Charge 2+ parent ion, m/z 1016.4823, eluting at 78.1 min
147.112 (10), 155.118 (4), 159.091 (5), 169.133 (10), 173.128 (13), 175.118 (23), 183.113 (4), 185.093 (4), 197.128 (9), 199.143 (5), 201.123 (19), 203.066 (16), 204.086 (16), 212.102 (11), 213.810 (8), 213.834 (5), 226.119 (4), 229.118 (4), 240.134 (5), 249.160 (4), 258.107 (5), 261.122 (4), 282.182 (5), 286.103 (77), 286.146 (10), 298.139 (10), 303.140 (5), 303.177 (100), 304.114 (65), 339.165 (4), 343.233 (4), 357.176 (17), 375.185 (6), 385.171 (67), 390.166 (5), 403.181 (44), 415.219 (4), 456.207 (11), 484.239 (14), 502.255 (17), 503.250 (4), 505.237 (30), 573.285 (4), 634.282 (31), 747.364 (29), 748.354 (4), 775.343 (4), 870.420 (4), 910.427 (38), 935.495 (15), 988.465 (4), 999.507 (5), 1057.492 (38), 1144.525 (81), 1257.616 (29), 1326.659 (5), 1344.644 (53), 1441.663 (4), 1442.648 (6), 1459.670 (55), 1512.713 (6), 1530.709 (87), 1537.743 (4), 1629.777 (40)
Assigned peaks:
y1: 175.12
y2: 303.18
y4: 505.24
y5: 634.28
y6: 747.36
y7: 910.43
y8: 1057.49
y9: 1144.53
y10: 1257.62
y11: 1344.64
y12: 1459.67
y13: 1530.71
y14: 1629.78
b2: 203.07
b3: 304.11
b4: 403.18
b5: 502.26
b6: 573.29
b8: 775.34
y12-H2O: 1441.66
y12-NH3: 1442.65
b3-H2O: 286.10
b4-H2O: 385.17
b5-H2O: 484.24
b9-H2O: 870.42
a4: 375.19
internal-TV-CO: 173.13
internal-TV-H2O: 183.11
internal-VV: 199.14
internal-TV: 201.12
internal-DTVV: 415.22
Putative peptide: SDTVVADSLSFYIESDQR
Reliability: 99%
Also possible: -
Error: +3.3 ppm
Intensity explained: 82%
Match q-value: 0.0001
Protein match: NTR domain-containing protein (DPMN_172131, A0A9D4E2J1)
Taxon: Dreissena polymorpha
Measured neutral mass: 2030.950 Da
Order taken from the database: S1-D2, S15-D16

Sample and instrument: The analysed material came from Dreissena polymorpha. Proteins were proteolysed with trypsin. The instrument in this experiment was Q Exactive HF.